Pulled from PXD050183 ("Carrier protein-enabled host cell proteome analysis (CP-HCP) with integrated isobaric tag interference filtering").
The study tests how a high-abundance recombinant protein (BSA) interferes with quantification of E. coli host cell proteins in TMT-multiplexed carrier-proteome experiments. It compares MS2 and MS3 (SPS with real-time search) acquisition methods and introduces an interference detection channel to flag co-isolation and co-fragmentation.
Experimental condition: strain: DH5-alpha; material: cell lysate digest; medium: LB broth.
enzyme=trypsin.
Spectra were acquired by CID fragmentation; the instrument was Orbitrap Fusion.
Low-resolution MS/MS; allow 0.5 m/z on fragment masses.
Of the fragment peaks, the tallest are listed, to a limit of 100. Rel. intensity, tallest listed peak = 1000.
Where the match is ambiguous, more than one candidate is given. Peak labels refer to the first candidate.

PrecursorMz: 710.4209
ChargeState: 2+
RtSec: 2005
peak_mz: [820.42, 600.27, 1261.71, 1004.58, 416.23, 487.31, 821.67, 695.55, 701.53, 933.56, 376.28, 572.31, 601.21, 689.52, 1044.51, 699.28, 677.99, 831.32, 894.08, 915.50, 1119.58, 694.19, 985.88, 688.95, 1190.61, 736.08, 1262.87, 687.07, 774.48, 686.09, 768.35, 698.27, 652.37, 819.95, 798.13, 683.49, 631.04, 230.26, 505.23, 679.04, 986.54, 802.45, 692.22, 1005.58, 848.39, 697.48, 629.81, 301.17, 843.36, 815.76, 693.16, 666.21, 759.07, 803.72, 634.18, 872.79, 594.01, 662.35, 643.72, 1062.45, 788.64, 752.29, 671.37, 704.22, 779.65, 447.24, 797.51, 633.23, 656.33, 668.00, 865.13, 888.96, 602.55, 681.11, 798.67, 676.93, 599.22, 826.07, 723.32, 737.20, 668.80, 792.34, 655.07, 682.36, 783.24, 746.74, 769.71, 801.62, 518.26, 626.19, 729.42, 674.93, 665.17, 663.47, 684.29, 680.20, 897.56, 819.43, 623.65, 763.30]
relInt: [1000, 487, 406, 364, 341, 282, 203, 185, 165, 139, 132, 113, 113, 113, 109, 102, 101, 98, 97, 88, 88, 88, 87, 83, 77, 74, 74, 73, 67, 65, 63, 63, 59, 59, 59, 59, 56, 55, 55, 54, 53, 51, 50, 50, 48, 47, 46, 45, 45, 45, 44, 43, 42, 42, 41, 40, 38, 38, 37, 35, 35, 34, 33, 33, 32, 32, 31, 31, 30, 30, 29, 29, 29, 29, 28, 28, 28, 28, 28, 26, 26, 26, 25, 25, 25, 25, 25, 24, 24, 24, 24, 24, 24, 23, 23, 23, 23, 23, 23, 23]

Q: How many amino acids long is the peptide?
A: 9 residues.

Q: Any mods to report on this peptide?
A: Yes (a TMT 6/10/11-plex tag on the N-terminus and a TMT 6/10/11-plex tag on K9).

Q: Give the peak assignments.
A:
mz,ion
301.17,b1
376.28,y1
416.23,b2
487.31,b3 or y2-H2O
505.23,y2
572.31,a4
600.27,b4
601.21,b4 isotope
652.37,y3
697.48,b5
701.53,p-H2O^2
723.32,y4
768.35,b6
802.45,y5-H2O
820.42,y5
897.56,b7-H2O
915.50,b7
933.56,y6
986.54,y7-H2O
1004.58,y7
1005.58,y7 isotope
1044.51,b8
1119.58,y8

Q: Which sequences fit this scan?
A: [TMT6plex]-ADALPAFEK[TMT6plex] [0.99]